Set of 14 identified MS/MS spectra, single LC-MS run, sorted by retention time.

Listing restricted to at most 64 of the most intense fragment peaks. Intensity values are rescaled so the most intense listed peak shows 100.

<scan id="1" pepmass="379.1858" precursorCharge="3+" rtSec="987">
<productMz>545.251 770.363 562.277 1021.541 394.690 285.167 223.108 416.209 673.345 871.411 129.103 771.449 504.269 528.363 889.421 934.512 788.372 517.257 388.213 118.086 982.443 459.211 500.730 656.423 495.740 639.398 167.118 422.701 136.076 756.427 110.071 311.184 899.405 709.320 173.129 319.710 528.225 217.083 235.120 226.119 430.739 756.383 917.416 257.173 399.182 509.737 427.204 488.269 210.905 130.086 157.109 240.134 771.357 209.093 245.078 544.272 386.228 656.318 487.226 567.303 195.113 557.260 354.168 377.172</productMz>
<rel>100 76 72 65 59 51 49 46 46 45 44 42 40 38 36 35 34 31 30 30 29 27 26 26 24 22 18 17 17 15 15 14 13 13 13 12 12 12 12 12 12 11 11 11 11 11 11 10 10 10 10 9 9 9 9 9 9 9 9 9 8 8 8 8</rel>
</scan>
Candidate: RQMEKDETV - 99%
From protein: F-actin-capping protein subunit beta (CAPZB, P47756) | Protein's organism: Homo sapiens
Fragment annotation: {"y(1)": 118.086, "b(2)": 285.167, "b(3)": 416.209, "b(4)": 545.251, "b(5)": 673.345, "b(6)": 788.372, "b(6)++": 394.690, "b(7)": 917.416, "b(7)++": 459.211, "b(8)++": 509.737, "b(3)-NH3": 399.182, "b(4)-NH3": 528.225, "b(5)-NH3": 656.318, "b(6)-H2O": 770.363, "b(7)-H2O": 899.405, "b(8)-H2O++": 500.730, "a(2)": 257.173, "a(3)": 388.213, "a(4)": 517.257, "a(7)": 889.421}

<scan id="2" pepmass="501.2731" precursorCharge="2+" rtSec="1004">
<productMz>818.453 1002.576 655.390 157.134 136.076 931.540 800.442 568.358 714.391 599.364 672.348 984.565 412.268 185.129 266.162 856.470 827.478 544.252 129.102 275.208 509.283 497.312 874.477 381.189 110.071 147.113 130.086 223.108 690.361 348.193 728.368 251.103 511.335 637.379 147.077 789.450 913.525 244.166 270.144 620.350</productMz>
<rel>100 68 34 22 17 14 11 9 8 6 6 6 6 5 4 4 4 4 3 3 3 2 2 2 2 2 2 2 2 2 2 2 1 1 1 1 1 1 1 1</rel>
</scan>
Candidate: SSLDGAARPK - 90%
From protein: Transcription factor Sp6 (SP6, Q3SY56) | Protein's organism: Homo sapiens
Fragment annotation: {"y(1)": 147.113, "y(2)": 244.166, "y(6)": 599.364, "y(7)": 714.391, "y(8)": 827.478, "y(1)-H2O": 129.102, "y(1)-NH3": 130.086, "b(3)-H2O": 270.144, "a(2)": 147.077}
Likely co-fragmented peptide: ALYSGVHKK, 2+, precursor 501.79. Ions: b(2) 185.129, y(2) 275.208, b(3) 348.193, y(3) 412.268, y(4) 511.335, y(5) 568.358, y(6) 655.390, y(7) 818.453, b(8) 856.470, y(8) 931.540

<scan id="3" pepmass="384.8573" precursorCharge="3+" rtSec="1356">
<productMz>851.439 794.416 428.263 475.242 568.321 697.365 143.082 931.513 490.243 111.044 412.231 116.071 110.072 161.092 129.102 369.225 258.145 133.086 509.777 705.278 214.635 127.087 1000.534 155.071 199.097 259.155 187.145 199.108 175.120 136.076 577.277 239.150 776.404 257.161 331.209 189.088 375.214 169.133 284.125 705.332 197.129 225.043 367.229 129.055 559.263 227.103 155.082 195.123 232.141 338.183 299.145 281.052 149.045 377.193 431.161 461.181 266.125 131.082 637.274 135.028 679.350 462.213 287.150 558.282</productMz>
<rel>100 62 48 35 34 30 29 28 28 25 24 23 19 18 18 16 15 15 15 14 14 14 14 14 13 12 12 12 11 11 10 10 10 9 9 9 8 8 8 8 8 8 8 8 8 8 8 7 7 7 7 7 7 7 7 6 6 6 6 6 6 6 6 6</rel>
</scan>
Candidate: RFADSTHRY - 90%
From protein: 3'-5' RNA helicase YTHDC2 (YTHDC2, Q9H6S0) | Protein's organism: Homo sapiens
Fragment annotation: {"y(2)": 338.183, "y(3)": 475.242, "b(3)": 375.214, "b(4)": 490.243, "b(5)": 577.277, "y(4)-H2O": 558.282, "b(2)-NH3": 287.150, "b(5)-H2O": 559.263, "H immonium": 110.072, "Y immonium": 136.076}

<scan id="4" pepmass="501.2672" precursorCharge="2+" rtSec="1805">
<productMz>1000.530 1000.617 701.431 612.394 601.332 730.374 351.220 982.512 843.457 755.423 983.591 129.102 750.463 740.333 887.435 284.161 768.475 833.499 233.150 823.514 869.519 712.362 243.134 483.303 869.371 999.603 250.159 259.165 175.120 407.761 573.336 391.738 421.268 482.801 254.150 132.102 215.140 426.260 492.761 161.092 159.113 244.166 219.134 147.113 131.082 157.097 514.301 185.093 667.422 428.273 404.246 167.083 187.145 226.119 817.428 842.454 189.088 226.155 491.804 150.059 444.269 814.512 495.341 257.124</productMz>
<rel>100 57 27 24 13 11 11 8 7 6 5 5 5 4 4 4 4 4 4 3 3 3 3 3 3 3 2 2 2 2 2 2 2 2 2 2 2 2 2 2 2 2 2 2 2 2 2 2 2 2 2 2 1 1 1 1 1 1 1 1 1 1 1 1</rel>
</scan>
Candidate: GTLESVNGPK - 90%
From protein: Neurotrophic factor BDNF precursor form (BDNF, P23560) | Protein's organism: Homo sapiens
Fragment annotation: {"y(1)": 147.113, "y(2)": 244.166, "y(5)": 514.301, "y(6)": 601.332, "y(7)": 730.374, "y(8)": 843.457, "y(1)-H2O": 129.102, "y(2)-H2O": 226.155, "y(3)-NH3": 284.161, "y(7)-H2O": 712.362, "b(3)-H2O": 254.150, "a(2)": 131.082}
Likely co-fragmented peptide: RPIKTATTL, 2+, precursor 500.81. Ions: y(1) 132.102, y(2) 233.150, b(4) 495.341, b(6) 667.422, b(7) 768.475, b(8) 869.519

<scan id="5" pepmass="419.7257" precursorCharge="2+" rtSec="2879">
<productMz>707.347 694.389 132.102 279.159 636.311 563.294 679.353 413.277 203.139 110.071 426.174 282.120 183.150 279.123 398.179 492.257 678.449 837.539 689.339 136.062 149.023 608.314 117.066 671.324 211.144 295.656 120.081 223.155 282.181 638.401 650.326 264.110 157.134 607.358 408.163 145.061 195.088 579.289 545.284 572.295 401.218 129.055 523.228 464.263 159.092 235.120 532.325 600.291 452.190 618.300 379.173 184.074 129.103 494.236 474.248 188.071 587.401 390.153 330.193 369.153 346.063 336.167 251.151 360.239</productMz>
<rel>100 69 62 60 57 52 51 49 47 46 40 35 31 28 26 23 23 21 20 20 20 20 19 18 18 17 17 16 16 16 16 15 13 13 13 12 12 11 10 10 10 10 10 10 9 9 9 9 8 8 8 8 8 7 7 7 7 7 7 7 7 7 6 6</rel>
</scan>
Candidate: GSSGHPLAL - 99%
From protein: Adhesion G protein-coupled receptor A2 (ADGRA2, Q96PE1) | Protein's organism: Homo sapiens
Fragment annotation: {"y(1)": 132.102, "y(2)": 203.139, "y(4)": 413.277, "y(6)": 607.358, "y(7)": 694.389, "b(2)": 145.061, "b(5)": 426.174, "b(6)": 523.228, "b(7)": 636.311, "b(8)": 707.347, "b(5)-H2O": 408.163, "b(7)-H2O": 618.300, "b(8)-H2O": 689.339, "a(2)": 117.066, "a(5)": 398.179, "a(7)": 608.314, "a(8)": 679.353, "int(PL-CO)": 183.150, "int(GH)": 195.088, "int(PL)": 211.144, "int(HP)": 235.120, "int(SGH-H2O)": 264.110, "int(SGH)": 282.120, "int(PLA)": 282.181, "int(SSGH)": 369.153, "int(SGHP)": 379.173, "H immonium": 110.071}

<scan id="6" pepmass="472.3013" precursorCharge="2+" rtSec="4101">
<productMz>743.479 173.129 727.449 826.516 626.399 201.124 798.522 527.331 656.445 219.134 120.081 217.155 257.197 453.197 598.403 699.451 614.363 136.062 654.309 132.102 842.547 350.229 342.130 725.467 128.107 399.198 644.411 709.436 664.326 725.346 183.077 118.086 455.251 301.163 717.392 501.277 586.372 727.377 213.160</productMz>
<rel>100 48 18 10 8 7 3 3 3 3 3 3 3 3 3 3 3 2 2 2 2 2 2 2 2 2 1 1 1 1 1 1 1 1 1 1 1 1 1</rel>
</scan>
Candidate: TVSGRILVV - 99%
From protein: EKC/KEOPS complex subunit LAGE3 (LAGE3, Q14657) | Protein's organism: Homo sapiens
Fragment annotation: {"y(1)": 118.086, "y(2)": 217.155, "y(6)": 656.445, "y(7)": 743.479, "y(8)": 842.547, "b(2)": 201.124, "b(5)": 501.277, "b(6)": 614.363, "b(7)": 727.449, "b(8)": 826.516, "y(7)-H2O": 725.467, "b(7)-H2O": 709.436, "a(2)": 173.129, "a(6)": 586.372, "a(7)": 699.451, "a(8)": 798.522, "int(LV)": 213.160, "int(SGR)": 301.163}

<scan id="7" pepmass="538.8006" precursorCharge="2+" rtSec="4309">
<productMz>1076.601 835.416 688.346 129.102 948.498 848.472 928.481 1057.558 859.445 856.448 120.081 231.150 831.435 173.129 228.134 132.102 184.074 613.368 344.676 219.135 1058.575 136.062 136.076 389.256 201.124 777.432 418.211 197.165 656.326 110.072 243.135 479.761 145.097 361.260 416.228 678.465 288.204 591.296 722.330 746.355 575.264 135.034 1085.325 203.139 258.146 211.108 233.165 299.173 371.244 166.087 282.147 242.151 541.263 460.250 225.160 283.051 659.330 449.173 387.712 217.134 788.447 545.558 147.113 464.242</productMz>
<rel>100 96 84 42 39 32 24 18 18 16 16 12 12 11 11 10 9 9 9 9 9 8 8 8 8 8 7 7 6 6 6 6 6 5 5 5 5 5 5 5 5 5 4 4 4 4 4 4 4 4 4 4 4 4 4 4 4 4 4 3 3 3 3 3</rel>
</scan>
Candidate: KIFPMGDRL - 99%
From protein: Proteasome subunit beta type-3 (PSMB3, P49720) | Protein's organism: Homo sapiens
Fragment annotation: {"y(1)": 132.102, "y(2)": 288.204, "y(4)": 460.250, "y(5)": 591.296, "y(6)": 688.346, "y(6)++": 344.676, "y(7)": 835.416, "y(7)++": 418.211, "y(8)": 948.498, "b(3)": 389.256, "b(2)-NH3": 225.160, "b(3)-H2O": 371.244, "b(8)-NH3": 928.481, "a(3)": 361.260, "precursor": 1076.601, "F immonium": 120.081}

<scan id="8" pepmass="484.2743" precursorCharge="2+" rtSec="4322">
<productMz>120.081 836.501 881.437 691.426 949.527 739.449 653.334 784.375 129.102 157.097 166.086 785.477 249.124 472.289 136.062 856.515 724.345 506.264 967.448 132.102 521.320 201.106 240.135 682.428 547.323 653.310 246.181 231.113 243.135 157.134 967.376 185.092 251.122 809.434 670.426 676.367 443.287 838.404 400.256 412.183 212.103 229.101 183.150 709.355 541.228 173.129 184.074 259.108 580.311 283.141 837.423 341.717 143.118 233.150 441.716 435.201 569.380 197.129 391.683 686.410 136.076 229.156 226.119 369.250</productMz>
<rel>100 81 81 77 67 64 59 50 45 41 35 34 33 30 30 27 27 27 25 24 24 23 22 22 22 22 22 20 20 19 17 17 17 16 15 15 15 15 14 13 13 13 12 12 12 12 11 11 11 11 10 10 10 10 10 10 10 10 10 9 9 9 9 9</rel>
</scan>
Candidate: MPGPLPRSL - 99%
From protein: Fibromodulin (FMOD, Q06828) | Protein's organism: Homo sapiens
Fragment annotation: {"y(1)": 132.102, "y(4)": 472.289, "y(6)": 682.428, "y(6)++": 341.717, "y(7)": 739.449, "y(8)": 836.501, "b(2)": 229.101, "a(2)": 201.106}

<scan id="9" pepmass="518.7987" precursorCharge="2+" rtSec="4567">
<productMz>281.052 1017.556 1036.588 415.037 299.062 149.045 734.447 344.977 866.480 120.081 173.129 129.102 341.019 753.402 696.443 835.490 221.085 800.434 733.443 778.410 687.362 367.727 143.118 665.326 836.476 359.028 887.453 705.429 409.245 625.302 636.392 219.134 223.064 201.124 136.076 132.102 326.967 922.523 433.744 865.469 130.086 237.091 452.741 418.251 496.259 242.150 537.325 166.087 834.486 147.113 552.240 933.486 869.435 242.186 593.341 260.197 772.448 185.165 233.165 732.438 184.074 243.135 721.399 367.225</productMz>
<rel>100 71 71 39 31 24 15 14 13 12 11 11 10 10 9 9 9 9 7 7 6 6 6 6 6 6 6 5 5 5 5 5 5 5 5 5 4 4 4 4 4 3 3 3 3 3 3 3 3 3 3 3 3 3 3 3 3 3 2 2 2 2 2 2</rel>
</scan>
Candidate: GILKEMFAK - 90%
From protein: Bromodomain-containing protein 4 (BRD4, O60885) | Protein's organism: Homo sapiens
Fragment annotation: {"y(1)": 147.113, "y(4)": 496.259, "y(5)": 625.302, "y(6)": 753.402, "y(7)": 866.480, "y(7)++": 433.744, "y(1)-H2O": 129.102, "y(1)-NH3": 130.086, "y(2)-NH3": 201.124, "a(2)": 143.118, "precursor": 1036.588, "F immonium": 120.081}

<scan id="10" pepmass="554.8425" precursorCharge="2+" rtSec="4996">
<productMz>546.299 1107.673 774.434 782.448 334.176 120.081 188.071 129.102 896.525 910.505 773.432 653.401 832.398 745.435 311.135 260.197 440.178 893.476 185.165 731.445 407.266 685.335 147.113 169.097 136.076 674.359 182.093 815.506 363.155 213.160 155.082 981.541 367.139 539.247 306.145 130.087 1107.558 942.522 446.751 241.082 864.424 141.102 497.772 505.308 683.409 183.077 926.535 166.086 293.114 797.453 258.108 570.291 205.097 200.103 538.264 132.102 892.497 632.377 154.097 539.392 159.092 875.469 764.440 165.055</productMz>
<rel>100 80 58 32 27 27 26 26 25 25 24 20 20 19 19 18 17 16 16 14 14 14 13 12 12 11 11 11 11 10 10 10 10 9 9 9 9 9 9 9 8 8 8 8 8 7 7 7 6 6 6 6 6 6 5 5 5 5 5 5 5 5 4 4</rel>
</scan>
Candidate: VLVKVFEKF - 90%
From protein: A-kinase anchor protein 17A (AKAP17A, Q02040) | Protein's organism: Homo sapiens
Fragment annotation: {"y(1)": 166.086, "y(4)": 570.291, "y(6)": 797.453, "y(7)": 896.525, "y(8)++": 505.308, "b(2)": 213.160, "b(5)": 539.392, "b(7)": 815.506, "a(2)": 185.165, "F immonium": 120.081}
Likely co-fragmented peptide: QAQEVFFLK, 2+, precursor 555.30. Ions: y(1) 147.113, b(2) 200.103, y(2) 260.197, y(3) 407.266, y(5) 653.401, y(6) 782.448, y(7) 910.505, y(8) 981.541

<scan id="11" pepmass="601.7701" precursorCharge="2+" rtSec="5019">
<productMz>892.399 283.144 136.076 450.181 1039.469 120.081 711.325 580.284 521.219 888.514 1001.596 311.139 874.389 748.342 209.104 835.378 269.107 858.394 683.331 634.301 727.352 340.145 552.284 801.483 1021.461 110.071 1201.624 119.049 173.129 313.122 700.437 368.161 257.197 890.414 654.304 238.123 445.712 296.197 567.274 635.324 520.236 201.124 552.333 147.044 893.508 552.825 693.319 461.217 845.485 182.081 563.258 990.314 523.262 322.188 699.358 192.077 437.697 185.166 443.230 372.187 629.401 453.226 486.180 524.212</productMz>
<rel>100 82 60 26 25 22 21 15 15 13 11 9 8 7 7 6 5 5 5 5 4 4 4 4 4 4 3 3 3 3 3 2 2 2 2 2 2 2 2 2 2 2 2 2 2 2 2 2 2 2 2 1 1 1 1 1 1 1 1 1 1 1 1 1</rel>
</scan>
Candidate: YFGSNIAHMY - 99%
From protein: Lysine-specific demethylase 4C (KDM4C, Q9H3R0) | Protein's organism: Homo sapiens
Fragment annotation: {"y(1)": 182.081, "y(2)": 313.122, "y(3)": 450.181, "y(4)": 521.219, "y(5)": 634.301, "y(6)": 748.342, "y(7)": 835.378, "y(8)": 892.399, "y(9)": 1039.469, "y(9)++": 520.236, "b(2)": 311.139, "b(3)": 368.161, "b(8)": 890.414, "b(8)++": 445.712, "b(9)": 1021.461, "y(8)-H2O": 874.389, "y(8)-H2O++": 437.697, "a(2)": 283.144, "int(AH)": 209.104, "int(HM)": 269.107, "int(IAH)": 322.188, "int(AHM)": 340.145, "int(GSNI)": 372.187, "int(IAHM)": 453.226, "H immonium": 110.071, "F immonium": 120.081, "Y immonium": 136.076}

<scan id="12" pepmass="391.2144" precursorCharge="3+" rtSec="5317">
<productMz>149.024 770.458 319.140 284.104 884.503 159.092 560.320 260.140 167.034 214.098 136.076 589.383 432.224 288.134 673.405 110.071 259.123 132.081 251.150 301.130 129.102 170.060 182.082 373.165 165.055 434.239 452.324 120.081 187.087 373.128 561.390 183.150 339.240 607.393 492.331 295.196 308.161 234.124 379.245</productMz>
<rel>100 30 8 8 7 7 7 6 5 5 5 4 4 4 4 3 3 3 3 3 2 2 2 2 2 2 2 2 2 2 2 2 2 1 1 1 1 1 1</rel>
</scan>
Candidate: TWNPLKLHY - 99%
From protein: Golgi phosphoprotein 3 (GOLPH3, Q9H4A6) | Protein's organism: Homo sapiens
Fragment annotation: {"y(1)": 182.082, "y(2)": 319.140, "y(3)": 432.224, "y(4)": 560.320, "y(5)": 673.405, "y(6)": 770.458, "y(7)": 884.503, "b(2)": 288.134, "y(2)-H2O": 301.130, "y(7)-NH3++": 434.239, "a(2)": 260.140, "int(PLK)": 339.240, "int(KLH)": 379.245, "int(PLKL)": 452.324, "int(LKLH)": 492.331, "int(PLKLH)": 589.383, "H immonium": 110.071, "Y immonium": 136.076, "W immonium": 159.092}

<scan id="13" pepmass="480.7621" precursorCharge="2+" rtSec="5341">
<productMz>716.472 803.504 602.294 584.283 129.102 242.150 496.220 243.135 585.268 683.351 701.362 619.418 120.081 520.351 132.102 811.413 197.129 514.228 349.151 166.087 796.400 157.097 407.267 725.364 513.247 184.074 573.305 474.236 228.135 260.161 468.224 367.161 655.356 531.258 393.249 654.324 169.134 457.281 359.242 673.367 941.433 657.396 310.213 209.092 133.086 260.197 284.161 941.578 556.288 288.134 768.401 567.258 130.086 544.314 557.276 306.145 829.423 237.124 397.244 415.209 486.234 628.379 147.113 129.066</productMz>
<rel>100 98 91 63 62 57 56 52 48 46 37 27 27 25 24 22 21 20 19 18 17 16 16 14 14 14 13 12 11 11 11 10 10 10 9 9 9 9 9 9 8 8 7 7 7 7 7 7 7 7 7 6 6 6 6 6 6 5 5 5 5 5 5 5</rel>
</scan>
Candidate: QPASFAVQL - 99%
From protein: Filamin-C (FLNC, Q14315) | Protein's organism: Homo sapiens
Fragment annotation: {"y(1)": 132.102, "y(2)": 260.161, "b(5)": 531.258, "b(6)": 602.294, "b(7)": 701.362, "b(8)": 829.423, "y(2)-H2O": 242.150, "y(2)-NH3": 243.135, "b(2)-NH3": 209.092, "b(4)-NH3": 367.161, "b(5)-H2O": 513.247, "b(5)-NH3": 514.228, "b(6)-H2O": 584.283, "b(6)-NH3": 585.268, "b(7)-H2O": 683.351, "b(8)-H2O": 811.413, "a(7)": 673.367, "int(ASF-H2O)": 288.134, "int(ASF)": 306.145, "int(PASFA)": 474.236, "int(PASFAV)": 573.305, "F immonium": 120.081}

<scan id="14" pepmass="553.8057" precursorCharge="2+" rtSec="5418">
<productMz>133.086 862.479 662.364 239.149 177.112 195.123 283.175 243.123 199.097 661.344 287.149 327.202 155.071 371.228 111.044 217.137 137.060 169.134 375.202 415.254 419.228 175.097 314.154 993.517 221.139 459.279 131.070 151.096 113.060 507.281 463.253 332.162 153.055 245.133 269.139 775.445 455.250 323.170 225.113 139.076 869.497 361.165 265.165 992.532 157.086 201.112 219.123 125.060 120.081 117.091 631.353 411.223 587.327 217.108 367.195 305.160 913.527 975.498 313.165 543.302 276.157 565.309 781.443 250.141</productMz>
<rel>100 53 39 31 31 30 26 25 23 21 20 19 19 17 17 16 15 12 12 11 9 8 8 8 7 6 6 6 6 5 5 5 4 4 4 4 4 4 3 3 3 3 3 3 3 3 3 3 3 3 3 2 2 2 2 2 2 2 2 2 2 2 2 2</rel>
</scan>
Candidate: IMSIPNLRY - 99%
From protein: Dynactin subunit 4 (DCTN4, Q9UJW0) | Protein's organism: Homo sapiens
Fragment annotation: {"y(4)": 565.309, "y(5)": 662.364, "y(6)": 775.445, "y(7)": 862.479, "y(8)": 993.517, "b(2)": 245.133, "b(3)": 332.162, "y(5)-NH3++": 323.170, "y(8)-H2O": 975.498, "b(3)-H2O": 314.154, "a(2)": 217.137}

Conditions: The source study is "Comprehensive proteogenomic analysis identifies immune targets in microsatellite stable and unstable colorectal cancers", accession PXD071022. Sample source (organism): Homo sapiens. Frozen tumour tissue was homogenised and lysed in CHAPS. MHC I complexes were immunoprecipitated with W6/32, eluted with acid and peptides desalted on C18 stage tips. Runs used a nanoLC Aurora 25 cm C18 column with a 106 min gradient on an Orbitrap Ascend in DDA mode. The sample: material: primary tumor tissue (colon); clinical group: gastrointestinal stromal tumor; extract: HLA class I peptides (W6/32 immunoprecipitation). Peptides analyzed as is, no protease digest. MS/MS acquired on Orbitrap Ascend.